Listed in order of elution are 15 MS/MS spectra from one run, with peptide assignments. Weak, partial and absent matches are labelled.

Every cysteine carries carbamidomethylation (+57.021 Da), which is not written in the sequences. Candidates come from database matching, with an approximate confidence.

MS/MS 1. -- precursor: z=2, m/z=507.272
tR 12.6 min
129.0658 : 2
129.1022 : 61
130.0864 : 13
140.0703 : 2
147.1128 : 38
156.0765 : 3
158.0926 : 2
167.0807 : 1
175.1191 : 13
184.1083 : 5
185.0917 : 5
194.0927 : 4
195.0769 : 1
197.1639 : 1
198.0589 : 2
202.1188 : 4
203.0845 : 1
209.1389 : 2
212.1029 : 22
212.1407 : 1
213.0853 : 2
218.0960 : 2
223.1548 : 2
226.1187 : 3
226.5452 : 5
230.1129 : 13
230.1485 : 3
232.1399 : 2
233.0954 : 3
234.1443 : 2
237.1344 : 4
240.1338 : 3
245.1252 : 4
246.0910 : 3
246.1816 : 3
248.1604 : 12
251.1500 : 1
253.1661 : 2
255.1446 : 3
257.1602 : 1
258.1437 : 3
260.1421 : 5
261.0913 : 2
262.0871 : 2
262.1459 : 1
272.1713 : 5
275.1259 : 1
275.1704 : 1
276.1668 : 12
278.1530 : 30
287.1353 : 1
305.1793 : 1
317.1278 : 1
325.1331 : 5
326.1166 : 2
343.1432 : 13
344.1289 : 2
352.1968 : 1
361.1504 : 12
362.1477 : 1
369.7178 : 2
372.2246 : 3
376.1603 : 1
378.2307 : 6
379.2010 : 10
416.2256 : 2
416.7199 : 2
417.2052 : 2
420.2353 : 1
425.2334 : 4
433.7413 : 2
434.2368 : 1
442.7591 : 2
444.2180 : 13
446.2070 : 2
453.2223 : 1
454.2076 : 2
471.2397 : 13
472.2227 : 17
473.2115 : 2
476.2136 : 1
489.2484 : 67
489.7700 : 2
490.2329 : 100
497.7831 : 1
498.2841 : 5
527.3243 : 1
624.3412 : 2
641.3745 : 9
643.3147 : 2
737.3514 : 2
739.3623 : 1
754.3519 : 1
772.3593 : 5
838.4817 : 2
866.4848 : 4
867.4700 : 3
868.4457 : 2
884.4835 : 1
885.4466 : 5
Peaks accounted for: 147.1128 = y1 +K, 275.1704 = y2 +Q, 643.3147 = y6, 772.3593 = y7 +E, 885.4466 = y8 +L, 739.3623 = b7, 129.1022 = y1-18, 130.0864 = y1-17, 257.1602 = y2-18, 258.1437 = y2-17, 754.3519 = y7-18
Possible sequences:
1. KLESSGHQK (prob. 0.80)
2. something else (prob. 0.20)

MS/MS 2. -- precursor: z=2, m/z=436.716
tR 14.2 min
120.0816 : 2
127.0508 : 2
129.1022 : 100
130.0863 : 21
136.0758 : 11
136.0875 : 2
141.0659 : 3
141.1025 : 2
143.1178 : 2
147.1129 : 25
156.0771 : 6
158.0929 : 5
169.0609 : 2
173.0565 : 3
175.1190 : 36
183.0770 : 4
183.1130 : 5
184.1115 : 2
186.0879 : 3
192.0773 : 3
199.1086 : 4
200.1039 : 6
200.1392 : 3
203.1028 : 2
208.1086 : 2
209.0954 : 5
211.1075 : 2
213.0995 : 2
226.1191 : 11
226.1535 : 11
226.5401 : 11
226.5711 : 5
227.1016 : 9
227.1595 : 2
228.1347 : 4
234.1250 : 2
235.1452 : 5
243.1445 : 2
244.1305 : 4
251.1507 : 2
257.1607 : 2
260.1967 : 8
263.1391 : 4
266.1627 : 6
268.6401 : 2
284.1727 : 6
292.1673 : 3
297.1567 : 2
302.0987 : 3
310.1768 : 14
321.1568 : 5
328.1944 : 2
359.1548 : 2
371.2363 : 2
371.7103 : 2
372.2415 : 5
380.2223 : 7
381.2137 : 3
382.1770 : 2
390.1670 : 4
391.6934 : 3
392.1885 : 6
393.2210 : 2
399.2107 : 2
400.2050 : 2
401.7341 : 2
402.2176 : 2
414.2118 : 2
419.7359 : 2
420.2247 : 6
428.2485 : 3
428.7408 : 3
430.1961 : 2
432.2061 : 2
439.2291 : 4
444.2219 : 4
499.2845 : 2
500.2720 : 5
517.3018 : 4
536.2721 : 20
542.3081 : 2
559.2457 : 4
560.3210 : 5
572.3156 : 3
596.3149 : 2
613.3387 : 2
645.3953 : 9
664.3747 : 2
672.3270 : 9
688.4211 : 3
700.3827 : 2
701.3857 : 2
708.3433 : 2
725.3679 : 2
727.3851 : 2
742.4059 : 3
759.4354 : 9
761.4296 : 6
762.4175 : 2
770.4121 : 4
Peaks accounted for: nothing assigned
Possible sequences: unidentified

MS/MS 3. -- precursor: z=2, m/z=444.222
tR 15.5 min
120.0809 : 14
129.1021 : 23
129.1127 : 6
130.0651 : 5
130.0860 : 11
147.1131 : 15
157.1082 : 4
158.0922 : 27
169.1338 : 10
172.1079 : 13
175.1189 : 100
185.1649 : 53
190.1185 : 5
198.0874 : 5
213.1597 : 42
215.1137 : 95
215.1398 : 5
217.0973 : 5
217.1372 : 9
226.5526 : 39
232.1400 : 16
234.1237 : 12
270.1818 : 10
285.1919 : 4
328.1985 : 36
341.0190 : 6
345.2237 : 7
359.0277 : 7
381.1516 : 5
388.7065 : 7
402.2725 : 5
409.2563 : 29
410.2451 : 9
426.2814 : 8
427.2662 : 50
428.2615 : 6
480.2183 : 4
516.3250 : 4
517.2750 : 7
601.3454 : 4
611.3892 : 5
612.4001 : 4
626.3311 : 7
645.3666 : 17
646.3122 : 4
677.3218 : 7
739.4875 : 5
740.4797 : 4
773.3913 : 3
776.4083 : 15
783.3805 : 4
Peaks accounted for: nothing assigned
Possible sequences: no confident match

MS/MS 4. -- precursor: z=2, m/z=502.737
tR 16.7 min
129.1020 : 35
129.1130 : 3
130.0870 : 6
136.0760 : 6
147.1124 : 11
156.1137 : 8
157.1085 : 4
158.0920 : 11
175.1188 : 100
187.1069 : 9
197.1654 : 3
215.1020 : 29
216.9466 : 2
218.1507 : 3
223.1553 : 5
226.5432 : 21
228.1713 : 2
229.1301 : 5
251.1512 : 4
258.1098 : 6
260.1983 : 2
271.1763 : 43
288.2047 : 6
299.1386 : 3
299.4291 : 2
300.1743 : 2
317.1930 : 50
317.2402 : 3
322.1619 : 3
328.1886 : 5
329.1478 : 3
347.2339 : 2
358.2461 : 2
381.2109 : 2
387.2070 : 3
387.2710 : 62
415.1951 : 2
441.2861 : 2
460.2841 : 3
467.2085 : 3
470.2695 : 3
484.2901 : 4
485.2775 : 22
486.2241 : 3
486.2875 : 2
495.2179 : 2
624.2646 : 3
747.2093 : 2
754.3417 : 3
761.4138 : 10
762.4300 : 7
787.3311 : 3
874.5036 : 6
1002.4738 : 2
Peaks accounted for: nothing assigned
Possible sequences: unknown

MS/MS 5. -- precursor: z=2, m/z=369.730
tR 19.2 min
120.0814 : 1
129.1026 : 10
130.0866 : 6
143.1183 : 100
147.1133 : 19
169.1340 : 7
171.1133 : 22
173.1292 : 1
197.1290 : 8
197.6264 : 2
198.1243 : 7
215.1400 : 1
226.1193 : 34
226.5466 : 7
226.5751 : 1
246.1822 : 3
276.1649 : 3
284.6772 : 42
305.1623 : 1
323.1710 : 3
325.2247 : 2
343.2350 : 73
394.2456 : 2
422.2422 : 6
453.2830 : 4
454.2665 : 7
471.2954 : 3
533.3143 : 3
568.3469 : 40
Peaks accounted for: 147.1133 = y1 +K, 246.1822 = y2 +V, 343.2350 = y3 +P, 471.2954 = y4 +Q, 568.3469 = y5 +P, 284.6772 = y5^2, 171.1133 = b2 +AV, 129.1026 = y1-18, 130.0866 = y1-17, 325.2247 = y3-18, 453.2830 = y4-18, 454.2665 = y4-17, 276.1649 = y5-17^2, 143.1183 = a2, 169.1340 = int(VP-28), 197.1290 = int(VP), 198.1243 = int(PQ-28), 226.1193 = int(PQ), 323.1710 = int(PQP), 422.2422 = int(VPQP)
Possible sequences:
1. AVPQPVK (prob. 0.90)

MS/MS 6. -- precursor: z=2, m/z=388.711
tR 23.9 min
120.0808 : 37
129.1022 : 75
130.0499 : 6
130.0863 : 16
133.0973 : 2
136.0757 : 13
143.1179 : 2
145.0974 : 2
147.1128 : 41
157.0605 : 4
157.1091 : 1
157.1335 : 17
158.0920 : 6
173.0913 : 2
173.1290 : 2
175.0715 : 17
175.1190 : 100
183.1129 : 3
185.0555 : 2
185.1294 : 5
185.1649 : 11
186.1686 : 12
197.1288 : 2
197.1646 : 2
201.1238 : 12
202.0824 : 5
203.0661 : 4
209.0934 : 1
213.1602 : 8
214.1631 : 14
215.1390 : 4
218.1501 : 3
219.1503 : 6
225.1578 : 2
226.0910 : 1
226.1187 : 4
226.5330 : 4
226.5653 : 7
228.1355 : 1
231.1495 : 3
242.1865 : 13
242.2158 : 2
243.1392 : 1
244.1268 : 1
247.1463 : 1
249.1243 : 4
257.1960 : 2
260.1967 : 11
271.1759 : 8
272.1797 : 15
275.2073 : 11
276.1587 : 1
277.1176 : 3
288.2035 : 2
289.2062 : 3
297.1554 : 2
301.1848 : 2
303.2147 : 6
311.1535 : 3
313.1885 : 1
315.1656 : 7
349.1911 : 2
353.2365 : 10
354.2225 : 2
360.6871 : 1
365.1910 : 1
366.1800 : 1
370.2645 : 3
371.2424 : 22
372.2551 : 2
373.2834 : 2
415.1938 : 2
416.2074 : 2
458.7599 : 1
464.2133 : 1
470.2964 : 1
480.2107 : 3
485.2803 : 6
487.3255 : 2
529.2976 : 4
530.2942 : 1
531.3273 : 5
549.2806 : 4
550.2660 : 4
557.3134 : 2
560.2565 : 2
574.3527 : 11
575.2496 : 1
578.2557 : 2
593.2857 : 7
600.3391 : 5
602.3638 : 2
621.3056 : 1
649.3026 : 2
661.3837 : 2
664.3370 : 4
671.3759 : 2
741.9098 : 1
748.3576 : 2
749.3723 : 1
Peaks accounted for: 147.1128 = y1 +K, 260.1967 = y2 +I, 373.2834 = y3 +L, 487.3255 = y4 +N, 574.3527 = y5 +S, 661.3837 = y6 +S, 203.0661 = b2 +DS, 129.1022 = y1-18, 130.0863 = y1-17, 242.1865 = y2-18, 470.2964 = y4-17, 185.0555 = b2-18, 175.0715 = a2
Possible sequences:
1. DSSNLIK (prob. 0.95)

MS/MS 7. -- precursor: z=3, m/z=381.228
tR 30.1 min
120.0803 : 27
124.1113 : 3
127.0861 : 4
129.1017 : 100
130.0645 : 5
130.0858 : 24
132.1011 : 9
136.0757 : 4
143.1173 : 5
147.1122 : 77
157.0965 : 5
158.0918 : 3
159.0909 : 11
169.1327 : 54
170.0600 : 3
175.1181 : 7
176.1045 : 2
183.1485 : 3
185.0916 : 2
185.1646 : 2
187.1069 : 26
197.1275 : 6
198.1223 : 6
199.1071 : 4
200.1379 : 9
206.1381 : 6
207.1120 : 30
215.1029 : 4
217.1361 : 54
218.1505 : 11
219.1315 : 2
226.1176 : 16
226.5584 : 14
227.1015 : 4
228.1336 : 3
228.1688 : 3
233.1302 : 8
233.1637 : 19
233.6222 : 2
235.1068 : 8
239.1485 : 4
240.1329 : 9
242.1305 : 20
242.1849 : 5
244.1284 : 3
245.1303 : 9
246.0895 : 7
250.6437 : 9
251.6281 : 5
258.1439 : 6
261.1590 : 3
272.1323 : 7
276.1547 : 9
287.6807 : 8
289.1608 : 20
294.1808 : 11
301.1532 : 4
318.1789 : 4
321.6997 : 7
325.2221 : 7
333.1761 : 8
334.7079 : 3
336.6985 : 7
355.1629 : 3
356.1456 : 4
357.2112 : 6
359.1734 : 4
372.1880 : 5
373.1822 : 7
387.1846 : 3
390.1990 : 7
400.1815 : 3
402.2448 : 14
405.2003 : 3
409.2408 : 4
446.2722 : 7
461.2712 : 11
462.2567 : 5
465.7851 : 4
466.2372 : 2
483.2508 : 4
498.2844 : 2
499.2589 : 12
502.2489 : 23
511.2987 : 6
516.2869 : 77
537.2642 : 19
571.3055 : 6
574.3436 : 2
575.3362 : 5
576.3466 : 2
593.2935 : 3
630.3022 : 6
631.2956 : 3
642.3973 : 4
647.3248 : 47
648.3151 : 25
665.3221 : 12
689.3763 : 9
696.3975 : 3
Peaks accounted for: nothing assigned
Possible sequences: none found

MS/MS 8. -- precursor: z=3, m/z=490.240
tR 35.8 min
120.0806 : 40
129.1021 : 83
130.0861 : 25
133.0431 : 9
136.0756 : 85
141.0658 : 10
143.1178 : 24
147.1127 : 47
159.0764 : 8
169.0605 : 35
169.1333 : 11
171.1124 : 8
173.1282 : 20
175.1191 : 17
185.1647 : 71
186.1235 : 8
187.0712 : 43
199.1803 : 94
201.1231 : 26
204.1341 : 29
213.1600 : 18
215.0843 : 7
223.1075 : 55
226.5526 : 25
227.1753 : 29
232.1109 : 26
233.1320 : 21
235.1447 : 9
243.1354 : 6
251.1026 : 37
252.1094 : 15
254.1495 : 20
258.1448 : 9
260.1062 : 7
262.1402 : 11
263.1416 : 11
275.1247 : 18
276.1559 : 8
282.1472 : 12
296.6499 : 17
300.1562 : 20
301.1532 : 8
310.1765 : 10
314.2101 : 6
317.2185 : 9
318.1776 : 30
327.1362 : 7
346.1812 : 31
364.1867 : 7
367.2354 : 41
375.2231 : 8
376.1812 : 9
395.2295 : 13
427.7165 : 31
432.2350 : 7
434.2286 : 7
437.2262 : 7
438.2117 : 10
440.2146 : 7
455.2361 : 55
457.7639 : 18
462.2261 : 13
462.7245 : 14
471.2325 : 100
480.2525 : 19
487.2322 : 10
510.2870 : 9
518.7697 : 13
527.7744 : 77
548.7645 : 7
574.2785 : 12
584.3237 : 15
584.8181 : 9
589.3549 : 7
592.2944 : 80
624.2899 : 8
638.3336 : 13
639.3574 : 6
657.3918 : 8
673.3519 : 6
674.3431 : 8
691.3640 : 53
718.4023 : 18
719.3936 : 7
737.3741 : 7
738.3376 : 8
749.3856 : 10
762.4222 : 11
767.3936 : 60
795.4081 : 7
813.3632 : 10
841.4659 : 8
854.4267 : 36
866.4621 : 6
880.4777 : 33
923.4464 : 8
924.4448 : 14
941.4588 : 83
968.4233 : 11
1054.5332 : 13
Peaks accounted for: 175.1191 = y1 +R, 968.4233 = y8, 548.7645 = y9^2 +K, 260.1062 = b2 +CV, 133.0431 = a1, 232.1109 = a2, 120.0806 = F immonium
Possible sequences:
1. CVIKENSFGVCR (prob. 0.30)
2. something else (prob. 0.70)
Looks chimeric with: EGLIISYVHHNGK [z=3] - 147.1127 = y1, 187.0712 = b2, 204.1341 = y2, 300.1562 = b3, 318.1776 = y3, 455.2361 = y4, 592.2944 = y5, 691.3640 = y6, 854.4267 = y7, 941.4588 = y8

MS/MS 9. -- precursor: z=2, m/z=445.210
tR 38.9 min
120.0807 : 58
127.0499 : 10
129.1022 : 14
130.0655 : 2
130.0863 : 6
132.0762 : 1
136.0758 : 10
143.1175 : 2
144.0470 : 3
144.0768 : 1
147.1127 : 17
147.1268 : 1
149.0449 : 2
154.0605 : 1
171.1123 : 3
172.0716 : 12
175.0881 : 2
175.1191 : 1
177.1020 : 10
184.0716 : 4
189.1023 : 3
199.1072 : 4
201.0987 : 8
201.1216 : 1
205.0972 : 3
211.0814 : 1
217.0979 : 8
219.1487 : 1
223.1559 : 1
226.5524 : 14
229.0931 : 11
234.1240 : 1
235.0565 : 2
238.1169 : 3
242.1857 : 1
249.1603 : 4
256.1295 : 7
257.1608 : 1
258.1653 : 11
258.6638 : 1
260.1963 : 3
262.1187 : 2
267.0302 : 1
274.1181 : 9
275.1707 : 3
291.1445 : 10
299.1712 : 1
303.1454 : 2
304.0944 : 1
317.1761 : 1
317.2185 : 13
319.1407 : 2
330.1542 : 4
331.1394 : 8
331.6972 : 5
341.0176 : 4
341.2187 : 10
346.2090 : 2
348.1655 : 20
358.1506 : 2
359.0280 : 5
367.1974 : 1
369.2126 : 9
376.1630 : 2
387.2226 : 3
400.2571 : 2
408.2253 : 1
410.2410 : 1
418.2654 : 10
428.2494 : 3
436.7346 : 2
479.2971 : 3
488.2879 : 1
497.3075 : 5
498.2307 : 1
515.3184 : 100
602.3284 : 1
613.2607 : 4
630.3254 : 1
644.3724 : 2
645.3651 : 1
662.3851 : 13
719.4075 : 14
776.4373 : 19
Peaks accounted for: 147.1127 = y1 +K, 367.1974 = y3 +GY, 498.2307 = y4 +M, 613.2607 = y5 +D, 129.1022 = y1-18, 130.0863 = y1-17, 249.1603 = a2, 136.0758 = Y immonium
Possible sequences:
1. LYDMGYK (prob. 0.70)
2. something else (prob. 0.30)
Looks chimeric with: GGGGFPTGLK [z=2] - 172.0716 = b3, 229.0931 = b4, 260.1963 = y2, 317.2185 = y3, 376.1630 = b5, 418.2654 = y4, 515.3184 = y5, 662.3851 = y6, 719.4075 = y7

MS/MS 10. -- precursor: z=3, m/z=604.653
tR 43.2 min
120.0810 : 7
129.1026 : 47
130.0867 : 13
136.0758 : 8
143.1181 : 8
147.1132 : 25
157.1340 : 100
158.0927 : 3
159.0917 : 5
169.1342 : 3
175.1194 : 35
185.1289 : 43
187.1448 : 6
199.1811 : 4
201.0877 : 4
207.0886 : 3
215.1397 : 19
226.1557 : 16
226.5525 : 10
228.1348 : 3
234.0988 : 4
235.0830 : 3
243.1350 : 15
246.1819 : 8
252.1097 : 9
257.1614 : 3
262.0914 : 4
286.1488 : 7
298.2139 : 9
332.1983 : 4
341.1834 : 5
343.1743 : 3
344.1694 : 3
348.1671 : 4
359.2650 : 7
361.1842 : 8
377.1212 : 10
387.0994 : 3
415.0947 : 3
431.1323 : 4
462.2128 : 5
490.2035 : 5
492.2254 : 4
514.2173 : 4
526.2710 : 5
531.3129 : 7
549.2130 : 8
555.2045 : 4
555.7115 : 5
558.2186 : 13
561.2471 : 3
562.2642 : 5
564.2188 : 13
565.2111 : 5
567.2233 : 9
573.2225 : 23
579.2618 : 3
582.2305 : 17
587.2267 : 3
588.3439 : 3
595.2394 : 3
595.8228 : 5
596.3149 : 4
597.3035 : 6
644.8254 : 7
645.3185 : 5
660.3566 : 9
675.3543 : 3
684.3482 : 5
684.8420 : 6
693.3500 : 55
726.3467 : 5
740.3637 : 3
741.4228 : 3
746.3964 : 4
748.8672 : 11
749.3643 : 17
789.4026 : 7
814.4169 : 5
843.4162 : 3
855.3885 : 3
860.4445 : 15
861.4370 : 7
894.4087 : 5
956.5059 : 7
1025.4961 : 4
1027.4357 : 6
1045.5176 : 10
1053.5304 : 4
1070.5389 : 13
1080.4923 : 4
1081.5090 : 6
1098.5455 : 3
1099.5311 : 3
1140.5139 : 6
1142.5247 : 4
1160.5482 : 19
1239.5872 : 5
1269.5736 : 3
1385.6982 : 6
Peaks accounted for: nothing assigned
Possible sequences: no confident match

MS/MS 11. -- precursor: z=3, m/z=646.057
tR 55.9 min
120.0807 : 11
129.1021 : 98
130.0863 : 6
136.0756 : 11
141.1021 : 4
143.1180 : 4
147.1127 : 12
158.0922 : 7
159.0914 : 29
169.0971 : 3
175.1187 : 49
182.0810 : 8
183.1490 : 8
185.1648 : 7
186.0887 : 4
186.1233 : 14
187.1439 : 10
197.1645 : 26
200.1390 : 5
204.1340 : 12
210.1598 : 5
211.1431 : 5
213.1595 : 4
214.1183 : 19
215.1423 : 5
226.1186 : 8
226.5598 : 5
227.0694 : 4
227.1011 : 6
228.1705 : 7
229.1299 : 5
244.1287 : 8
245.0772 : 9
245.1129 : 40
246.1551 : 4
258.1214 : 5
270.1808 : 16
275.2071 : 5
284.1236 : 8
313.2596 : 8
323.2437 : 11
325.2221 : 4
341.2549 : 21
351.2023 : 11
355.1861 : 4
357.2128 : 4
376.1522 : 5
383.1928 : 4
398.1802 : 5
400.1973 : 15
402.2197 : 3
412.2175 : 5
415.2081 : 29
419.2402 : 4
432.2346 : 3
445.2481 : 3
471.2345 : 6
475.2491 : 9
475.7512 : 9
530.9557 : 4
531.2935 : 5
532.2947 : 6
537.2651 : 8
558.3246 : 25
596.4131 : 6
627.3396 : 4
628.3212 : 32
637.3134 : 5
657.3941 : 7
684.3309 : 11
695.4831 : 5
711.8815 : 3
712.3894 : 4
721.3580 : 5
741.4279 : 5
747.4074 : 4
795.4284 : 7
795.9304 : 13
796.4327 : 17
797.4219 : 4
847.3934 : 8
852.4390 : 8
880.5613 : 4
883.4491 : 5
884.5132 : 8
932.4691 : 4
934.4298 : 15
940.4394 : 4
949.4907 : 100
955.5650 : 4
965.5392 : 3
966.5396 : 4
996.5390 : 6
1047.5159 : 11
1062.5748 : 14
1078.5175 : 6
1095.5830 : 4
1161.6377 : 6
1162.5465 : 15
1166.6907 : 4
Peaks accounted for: 147.1127 = y1 +K, 275.2071 = y2 +K, 558.3246 = y5 +PAD, 657.3941 = y6 +V, 884.5132 = y8 +NL, 955.5650 = y9 +A, 596.4131 = b6, 695.4831 = b7 +V, 880.5613 = b9 +GQ, 1166.6907 = b12 +TAN, 129.1021 = y1-18, 130.0863 = y1-17, 141.1021 = b3-18^2
Possible sequences:
1. KIGIAIVGQTANLVPADKK (prob. 0.90)

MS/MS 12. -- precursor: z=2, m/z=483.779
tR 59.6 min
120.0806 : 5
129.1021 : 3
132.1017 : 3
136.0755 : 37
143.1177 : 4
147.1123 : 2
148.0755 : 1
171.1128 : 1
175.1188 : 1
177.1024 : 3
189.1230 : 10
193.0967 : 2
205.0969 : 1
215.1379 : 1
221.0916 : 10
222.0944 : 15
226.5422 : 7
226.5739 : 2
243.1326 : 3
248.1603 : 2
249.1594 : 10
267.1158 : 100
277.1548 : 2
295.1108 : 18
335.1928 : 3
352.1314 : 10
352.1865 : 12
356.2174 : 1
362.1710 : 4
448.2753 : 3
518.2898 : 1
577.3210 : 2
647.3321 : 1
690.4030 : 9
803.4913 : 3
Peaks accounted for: 147.1123 = y1 +K, 248.1603 = y2 +T, 335.1928 = y3 +S, 448.2753 = y4 +L, 577.3210 = y5 +E, 690.4030 = y6 +L, 803.4913 = y7 +L, 277.1548 = b2 +YL, 129.1021 = y1-18, 249.1594 = a2, 356.2174 = int(LLE), 136.0755 = Y immonium
Possible sequences:
1. YLLELSTK (prob. 0.98)

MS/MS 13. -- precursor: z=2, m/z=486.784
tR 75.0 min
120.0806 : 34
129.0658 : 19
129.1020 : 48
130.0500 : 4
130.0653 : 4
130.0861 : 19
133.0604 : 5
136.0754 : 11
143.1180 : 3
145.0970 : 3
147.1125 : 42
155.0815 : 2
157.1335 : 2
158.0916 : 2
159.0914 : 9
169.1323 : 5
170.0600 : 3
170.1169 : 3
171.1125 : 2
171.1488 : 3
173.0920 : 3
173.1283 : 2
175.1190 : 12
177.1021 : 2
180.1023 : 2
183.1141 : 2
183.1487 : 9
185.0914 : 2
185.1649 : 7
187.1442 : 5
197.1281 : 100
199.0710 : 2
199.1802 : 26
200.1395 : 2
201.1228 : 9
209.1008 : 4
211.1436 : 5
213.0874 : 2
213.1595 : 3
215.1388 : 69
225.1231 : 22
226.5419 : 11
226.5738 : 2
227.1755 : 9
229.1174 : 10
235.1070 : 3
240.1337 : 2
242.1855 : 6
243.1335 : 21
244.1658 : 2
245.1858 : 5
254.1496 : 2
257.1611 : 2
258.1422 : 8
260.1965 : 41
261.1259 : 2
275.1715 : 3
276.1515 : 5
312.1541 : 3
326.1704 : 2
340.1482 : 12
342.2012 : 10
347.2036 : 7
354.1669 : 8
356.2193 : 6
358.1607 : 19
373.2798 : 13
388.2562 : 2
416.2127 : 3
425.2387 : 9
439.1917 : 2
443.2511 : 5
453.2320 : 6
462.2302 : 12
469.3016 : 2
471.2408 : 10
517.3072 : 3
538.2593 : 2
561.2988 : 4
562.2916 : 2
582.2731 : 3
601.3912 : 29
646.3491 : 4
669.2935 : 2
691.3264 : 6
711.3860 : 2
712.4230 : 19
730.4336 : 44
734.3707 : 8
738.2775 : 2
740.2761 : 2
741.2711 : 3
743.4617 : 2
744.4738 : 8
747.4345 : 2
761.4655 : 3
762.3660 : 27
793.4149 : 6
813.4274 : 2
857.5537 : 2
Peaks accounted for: 147.1125 = y1 +K, 260.1965 = y2 +L, 373.2798 = y3 +I, 601.3912 = y5 +LD, 730.4336 = y6 +E, 243.1335 = b2 +EI, 129.1020 = y1-18, 130.0861 = y1-17, 242.1855 = y2-18, 712.4230 = y6-18, 225.1231 = b2-18, 354.1669 = b3-18, 582.2731 = b5-18, 215.1388 = a2, 340.1482 = int(ELD-18), 342.2012 = int(LDI), 358.1607 = int(ELD), 471.2408 = int(IELD)
Possible sequences:
1. EIELDILK (prob. 0.80)
2. something else (prob. 0.20)
Looks chimeric with: LIELLLQK [z=2] - 227.1755 = b2, 275.1715 = y2, 356.2193 = b3, 388.2562 = y3, 469.3016 = b4, 743.4617 = y6

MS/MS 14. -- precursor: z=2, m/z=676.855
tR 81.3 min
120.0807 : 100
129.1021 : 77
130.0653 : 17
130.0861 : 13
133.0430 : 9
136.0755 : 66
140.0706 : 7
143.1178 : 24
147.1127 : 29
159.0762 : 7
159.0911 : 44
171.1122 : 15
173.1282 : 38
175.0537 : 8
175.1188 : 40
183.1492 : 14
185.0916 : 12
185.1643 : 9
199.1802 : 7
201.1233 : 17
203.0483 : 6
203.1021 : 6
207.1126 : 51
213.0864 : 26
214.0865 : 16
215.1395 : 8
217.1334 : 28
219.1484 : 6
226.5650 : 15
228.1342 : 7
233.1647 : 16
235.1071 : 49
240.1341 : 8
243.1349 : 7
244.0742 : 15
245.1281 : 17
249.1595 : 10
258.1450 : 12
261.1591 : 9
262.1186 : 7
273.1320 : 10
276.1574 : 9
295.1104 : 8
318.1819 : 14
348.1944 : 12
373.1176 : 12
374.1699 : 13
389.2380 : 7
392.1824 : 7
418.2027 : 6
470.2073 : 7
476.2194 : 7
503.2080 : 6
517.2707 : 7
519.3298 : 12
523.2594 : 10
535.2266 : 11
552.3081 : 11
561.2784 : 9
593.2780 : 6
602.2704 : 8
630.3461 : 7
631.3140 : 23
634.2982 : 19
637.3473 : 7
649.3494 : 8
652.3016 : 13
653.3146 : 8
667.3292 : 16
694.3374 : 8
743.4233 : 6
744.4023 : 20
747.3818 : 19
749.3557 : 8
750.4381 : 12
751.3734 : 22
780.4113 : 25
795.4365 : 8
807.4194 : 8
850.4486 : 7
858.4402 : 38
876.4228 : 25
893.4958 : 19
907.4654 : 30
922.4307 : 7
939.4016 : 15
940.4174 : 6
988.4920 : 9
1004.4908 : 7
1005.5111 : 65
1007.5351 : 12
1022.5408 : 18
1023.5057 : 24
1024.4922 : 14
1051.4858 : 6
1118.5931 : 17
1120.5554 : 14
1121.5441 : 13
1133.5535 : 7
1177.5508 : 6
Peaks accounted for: 175.1188 = y1 +R, 418.2027 = y3 +QD, 517.2707 = y4 +V, 631.3140 = y5 +N, 744.4023 = y6 +L, 858.4402 = y7 +N, 1005.5111 = y8 +F, 1118.5931 = y9 +I, 235.1071 = b2 +SF, 348.1944 = b3 +I, 988.4920 = y8-17, 207.1126 = a2, 120.0807 = F immonium
Possible sequences:
1. SFIFNLNVQDR (prob. 0.90)

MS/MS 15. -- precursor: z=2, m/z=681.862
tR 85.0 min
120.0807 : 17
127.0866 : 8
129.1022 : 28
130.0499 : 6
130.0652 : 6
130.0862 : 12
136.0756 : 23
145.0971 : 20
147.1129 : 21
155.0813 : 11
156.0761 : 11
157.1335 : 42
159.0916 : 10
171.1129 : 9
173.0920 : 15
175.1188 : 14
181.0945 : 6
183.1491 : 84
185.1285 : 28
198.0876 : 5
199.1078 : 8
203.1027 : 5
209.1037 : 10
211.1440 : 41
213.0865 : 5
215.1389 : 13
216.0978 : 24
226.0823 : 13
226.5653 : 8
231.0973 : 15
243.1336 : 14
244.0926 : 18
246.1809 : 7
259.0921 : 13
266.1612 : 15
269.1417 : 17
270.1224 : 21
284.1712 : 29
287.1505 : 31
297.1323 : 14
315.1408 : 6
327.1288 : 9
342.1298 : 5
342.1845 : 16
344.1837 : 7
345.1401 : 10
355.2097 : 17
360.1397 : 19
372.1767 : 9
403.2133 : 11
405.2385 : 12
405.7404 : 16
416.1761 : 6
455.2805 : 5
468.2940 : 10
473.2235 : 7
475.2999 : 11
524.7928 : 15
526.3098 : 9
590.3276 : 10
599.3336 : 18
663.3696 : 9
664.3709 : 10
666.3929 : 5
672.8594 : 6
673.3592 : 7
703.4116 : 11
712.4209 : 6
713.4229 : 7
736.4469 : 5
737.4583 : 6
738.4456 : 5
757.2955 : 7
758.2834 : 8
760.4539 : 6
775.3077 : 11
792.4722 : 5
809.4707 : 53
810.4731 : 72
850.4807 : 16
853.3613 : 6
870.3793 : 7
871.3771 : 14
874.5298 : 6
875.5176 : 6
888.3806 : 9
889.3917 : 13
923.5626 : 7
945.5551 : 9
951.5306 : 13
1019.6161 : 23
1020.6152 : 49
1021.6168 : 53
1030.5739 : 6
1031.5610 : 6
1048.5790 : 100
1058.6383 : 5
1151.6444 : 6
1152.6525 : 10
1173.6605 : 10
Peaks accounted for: nothing assigned
Possible sequences: none found

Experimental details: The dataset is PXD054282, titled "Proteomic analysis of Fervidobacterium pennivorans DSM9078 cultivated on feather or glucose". Origin (species): Fervidobacterium pennivorans DSM 9078. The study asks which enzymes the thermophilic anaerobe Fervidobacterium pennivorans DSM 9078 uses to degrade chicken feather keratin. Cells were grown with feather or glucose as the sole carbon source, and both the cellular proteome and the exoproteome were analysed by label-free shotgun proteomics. Sample conditions: strain: DSM 9078; genome: CP003260. Digestion enzyme: trypsin. Instrument | Orbitrap Exploris 480.